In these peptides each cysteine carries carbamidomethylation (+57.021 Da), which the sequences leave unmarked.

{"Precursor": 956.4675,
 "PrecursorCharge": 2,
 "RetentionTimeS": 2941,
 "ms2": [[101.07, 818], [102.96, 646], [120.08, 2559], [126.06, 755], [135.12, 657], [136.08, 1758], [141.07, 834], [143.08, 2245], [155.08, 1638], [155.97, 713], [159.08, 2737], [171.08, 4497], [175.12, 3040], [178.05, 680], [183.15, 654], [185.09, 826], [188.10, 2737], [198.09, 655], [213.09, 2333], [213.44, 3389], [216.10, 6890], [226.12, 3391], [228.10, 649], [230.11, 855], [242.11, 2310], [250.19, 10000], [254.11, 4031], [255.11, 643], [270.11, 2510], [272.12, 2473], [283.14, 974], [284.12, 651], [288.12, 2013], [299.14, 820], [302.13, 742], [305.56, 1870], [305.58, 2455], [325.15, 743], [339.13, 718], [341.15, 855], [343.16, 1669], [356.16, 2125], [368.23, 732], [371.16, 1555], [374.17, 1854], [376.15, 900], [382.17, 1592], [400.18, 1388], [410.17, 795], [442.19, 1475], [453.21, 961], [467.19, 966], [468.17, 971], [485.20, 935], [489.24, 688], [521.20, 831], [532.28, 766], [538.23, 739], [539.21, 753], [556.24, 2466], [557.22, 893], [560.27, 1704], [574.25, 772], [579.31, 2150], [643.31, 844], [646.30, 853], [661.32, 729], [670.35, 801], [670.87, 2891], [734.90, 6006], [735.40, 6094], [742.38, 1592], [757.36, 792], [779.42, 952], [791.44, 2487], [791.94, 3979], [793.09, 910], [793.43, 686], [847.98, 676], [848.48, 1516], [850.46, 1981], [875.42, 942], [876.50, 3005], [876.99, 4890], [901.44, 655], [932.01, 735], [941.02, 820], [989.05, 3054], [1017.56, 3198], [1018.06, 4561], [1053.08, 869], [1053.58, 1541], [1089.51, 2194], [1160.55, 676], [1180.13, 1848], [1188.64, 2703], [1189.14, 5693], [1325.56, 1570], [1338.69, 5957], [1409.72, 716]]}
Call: NTGTEAPDYLATVDVDPK(+6)
Match probability: 90%
Error: -0.0 ppm
Explained intensity: 29%
Backbone bonds with an ion: 8 of 17
Observed mass: 1910.920 Da
Residues whose order the peaks leave open: N1-T2, G3-T4, P7-L10, T12-V13, D14-D16, P17-K18
Assigned peaks:
mz,ion
250.19,y2
216.10,b2
1338.69,y12
188.10,a2
270.11,internal GTE-H2O
556.24,b6-H2O
579.31,y5
356.16,b4-H2O
288.12,internal GTE
850.46,y8
374.17,b4
136.08,Imm-Y
560.27,internal PDYLA
779.42,y7
485.20,b5-H2O
376.15,internal PDY
557.22,b6-NH3
574.25,b6
302.13,internal TEA
661.32,internal PDYLAT
1409.72,y13
489.24,internal PDYL
135.12,y1-H2O
198.09,b2-H2O
284.12,internal APD
255.11,b3-H2O

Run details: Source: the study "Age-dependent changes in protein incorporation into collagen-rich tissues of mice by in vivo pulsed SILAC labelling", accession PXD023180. Organism of origin: Mus musculus. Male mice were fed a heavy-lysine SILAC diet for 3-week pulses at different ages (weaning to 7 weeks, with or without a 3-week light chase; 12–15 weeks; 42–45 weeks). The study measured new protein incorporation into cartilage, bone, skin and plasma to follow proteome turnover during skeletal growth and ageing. Sample conditions: treatment: pulsed SILAC heavy lysine diet. The sample was digested using trypsin. Dissociation method: HCD.